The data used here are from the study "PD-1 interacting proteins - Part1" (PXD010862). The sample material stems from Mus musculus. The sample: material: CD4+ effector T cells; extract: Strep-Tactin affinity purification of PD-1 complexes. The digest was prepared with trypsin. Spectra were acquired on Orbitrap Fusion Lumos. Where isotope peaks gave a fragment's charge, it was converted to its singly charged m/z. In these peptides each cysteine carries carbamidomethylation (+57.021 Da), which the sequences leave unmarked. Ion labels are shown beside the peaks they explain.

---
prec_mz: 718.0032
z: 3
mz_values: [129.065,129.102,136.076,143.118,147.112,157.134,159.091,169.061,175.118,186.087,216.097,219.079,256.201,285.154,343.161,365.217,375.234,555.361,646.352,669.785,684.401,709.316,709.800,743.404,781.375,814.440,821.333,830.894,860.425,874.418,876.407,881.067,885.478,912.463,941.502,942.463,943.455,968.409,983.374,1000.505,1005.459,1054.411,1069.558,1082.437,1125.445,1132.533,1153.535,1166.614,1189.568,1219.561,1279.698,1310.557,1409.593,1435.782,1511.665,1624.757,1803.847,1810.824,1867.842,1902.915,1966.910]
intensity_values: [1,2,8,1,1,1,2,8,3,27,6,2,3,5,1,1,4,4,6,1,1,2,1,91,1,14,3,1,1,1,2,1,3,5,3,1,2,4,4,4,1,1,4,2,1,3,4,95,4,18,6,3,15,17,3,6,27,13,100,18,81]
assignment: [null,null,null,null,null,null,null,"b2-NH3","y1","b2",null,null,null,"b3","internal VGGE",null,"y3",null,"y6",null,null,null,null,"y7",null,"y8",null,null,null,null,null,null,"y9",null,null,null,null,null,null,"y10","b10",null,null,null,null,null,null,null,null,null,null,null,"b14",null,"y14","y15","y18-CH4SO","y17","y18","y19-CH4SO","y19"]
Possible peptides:
#1 GQVGGEINVEM(+15.99)DAAPGVDLSR with a sodium ion in place of a proton (+21.982 Da); the site is not settled [good, 90%]
Measured neutral mass: 2150.988 Da